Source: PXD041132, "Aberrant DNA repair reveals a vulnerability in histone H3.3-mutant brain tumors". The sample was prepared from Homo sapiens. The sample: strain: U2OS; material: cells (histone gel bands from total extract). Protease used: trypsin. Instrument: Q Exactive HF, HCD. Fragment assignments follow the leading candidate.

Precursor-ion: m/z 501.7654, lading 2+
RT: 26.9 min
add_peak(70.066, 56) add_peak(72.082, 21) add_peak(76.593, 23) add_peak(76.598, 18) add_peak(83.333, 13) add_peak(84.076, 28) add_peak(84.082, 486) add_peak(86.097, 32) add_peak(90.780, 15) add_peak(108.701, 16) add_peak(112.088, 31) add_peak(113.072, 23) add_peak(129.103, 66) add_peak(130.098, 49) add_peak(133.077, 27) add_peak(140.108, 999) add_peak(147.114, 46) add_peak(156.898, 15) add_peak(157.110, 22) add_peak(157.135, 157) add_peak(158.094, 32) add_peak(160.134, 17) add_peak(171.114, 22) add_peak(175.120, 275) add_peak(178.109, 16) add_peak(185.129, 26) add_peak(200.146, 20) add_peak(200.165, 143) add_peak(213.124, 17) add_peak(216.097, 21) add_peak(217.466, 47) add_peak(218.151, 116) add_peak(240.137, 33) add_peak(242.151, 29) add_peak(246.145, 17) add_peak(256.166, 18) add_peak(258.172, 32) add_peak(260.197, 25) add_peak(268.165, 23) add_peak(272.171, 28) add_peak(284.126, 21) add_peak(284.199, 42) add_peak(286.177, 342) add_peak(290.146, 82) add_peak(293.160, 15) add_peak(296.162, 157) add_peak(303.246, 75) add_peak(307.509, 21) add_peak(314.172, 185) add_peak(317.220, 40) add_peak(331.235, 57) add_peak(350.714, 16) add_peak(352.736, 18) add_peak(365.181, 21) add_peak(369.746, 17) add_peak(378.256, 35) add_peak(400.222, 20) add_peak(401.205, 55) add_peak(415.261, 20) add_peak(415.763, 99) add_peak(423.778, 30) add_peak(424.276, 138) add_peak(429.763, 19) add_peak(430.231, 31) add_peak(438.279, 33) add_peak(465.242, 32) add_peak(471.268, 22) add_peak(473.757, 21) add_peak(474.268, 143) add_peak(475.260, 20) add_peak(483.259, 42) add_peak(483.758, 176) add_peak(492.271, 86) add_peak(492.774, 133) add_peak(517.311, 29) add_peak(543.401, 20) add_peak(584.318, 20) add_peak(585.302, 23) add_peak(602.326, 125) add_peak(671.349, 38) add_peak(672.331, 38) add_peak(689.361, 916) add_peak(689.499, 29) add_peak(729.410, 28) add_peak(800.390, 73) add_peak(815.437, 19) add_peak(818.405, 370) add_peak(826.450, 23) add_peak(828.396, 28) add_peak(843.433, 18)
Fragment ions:
* 112.088 = R-NH3 immonium
* 157.110 = y1-H2O
* 157.135 = a1
* 158.094 = y1-NH3
* 175.120 = y1
* 216.097 = int(SQ)
* 286.177 = a2
* 290.146 = y2
* 296.162 = b2-H2O
* 314.172 = b2
* 400.222 = int(SQK[Propionyl])
* 401.205 = b3
* 474.268 = y3
* 584.318 = y4-H2O
* 585.302 = y4-NH3
* 602.326 = y4
* 671.349 = y5-H2O
* 672.331 = y5-NH3
* 689.361 = y5
* 800.390 = y6-H2O
* 818.405 = y6
Ranking:
1) K[Propionyl]ESQK[Propionyl]DR, 85%
PTMs: propionylation on K1 and propionylation on K5
Molecular formula: C41H71N13O16
Monoisotopic mass: 1001.5142 Da
Precursor error: +2.1 ppm
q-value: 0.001
Protein's organism: Homo sapiens